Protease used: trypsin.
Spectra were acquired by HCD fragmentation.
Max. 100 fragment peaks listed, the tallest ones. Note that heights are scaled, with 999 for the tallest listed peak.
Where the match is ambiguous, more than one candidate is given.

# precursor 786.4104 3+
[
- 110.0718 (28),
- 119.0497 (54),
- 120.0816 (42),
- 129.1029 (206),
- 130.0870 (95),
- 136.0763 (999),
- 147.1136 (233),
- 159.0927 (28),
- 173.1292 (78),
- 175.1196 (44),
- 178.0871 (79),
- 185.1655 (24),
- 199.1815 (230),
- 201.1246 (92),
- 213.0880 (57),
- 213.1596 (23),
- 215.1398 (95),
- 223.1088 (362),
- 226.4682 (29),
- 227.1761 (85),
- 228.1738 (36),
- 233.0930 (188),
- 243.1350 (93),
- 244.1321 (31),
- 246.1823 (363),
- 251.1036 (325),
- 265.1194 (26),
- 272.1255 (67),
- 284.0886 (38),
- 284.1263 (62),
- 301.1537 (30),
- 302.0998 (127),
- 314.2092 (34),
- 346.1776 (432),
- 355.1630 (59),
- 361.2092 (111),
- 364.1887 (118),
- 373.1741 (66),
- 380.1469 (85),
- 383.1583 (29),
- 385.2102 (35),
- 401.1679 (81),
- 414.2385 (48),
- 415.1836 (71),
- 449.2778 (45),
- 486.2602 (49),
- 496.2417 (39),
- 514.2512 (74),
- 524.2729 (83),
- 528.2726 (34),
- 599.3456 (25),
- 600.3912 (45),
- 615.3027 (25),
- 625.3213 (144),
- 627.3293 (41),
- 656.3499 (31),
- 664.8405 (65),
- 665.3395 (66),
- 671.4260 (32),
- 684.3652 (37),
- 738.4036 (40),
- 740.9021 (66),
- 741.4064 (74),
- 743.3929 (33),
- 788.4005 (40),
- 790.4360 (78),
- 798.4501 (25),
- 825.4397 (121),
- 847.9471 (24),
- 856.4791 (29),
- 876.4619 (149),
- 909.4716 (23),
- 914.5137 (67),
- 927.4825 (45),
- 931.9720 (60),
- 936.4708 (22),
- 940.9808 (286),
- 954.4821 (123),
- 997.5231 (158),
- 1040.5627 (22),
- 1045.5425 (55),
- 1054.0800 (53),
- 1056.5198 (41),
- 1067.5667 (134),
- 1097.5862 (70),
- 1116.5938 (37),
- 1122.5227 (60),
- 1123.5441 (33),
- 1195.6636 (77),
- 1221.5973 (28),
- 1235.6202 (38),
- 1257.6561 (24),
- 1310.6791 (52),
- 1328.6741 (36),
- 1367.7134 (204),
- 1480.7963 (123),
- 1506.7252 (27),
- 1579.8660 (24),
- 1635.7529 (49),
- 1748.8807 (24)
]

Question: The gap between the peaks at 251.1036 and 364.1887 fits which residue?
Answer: The gap is 113.0851, which matches leucine or isoleucine (L/I), residue mass 113.0841.

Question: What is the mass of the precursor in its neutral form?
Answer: First m/z − 1.00728, then × 3: 2356.209 Da.

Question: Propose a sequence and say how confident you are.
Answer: YSLIEGDVLGDKLESITYDVK
Certainty: almost certain, 99%
Alternative assignments: none found

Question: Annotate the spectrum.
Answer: 147.1136 = y(1)+; 246.1823 = y(2)+; 361.2092 = y(3)+; 524.2729 = y(4)+; 625.3213 = y(5)+; 738.4036 = y(6)+; 825.4397 = y(7)+; 954.4821 = y(8)+; 1067.5667 = y(9)+; 1195.6636 = y(10)+; 1310.6791 = y(11)+; 1367.7134 = y(12)+; 684.3652 = y(12)++; 1480.7963 = y(13)+; 740.9021 = y(13)++; 1579.8660 = y(14)+; 790.4360 = y(14)++; 847.9471 = y(15)++; 876.4619 = y(16)++; 940.9808 = y(17)++; 997.5231 = y(18)++; 1097.5862 = y(20)++; 251.1036 = b(2)+; 364.1887 = b(3)+; 1056.5198 = b(19)++; 129.1029 = y(1)-H2O+; 130.0870 = y(1)-NH3+; 228.1738 = y(2)-H2O+; 936.4708 = y(8)-H2O+; 931.9720 = y(17)-H2O++; 233.0930 = b(2)-H2O+; 346.1776 = b(3)-H2O+; 223.1088 = a(2)+; 173.1292 = internal-SL-CO; 185.1655 = internal-VL-CO; 199.1815 = internal-LI-CO; 201.1246 = internal-SL; 213.1596 = internal-VL; 215.1398 = internal-IT; 227.1761 = internal-LI; 243.1350 = internal-IE; 244.1321 = internal-DK; 265.1194 = internal-TY; 272.1255 = internal-GDV; 284.0886 = internal-EGD-H2O; 301.1537 = internal-GDK; 302.0998 = internal-EGD; 314.2092 = internal-SLI; 380.1469 = internal-TYD; 385.2102 = internal-GDVL; 401.1679 = internal-EGDV; 414.2385 = internal-LGDK; 415.1836 = internal-IEGD; 486.2602 = internal-DKLE; 136.0763 = Y immonium; 741.4064 = y(13)++ M+1

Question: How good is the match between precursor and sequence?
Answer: Calculated m/z 786.4089 implies an error of +1.9 ppm.

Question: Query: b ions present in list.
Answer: b2, b3 and b19.

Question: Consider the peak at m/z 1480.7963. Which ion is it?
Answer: mz=1480.7963; ion=y(13)+; description=the last 13 residues (LGDKLESITYDVK), charge 1+

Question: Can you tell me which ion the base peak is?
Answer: Peak m/z 136.0763 -> Y immonium: the immonium ion of tyrosine.